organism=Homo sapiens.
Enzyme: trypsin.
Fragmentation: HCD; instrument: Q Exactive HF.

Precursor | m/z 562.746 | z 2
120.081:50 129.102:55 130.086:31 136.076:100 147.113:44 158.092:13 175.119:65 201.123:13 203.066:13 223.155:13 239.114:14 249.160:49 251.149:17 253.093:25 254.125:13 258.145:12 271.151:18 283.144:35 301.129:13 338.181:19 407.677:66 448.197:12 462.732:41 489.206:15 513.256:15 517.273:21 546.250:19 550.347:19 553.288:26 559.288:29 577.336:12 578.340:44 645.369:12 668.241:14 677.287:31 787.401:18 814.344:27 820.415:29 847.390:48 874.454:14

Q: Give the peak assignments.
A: 147.113: y1 +K; 677.287: y5; 814.344: y6 +H; 407.677: y6²⁺; 489.206: y7²⁺ +Y; 448.197: b3 +FYH; 129.102: y1-H2O; 130.086: y1-NH3; 283.144: a2; 120.081: immonium F; 136.076: immonium Y

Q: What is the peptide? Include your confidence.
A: FYHDWNDK
Conf.: very high, 99%

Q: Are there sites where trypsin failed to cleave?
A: The peptide contains none.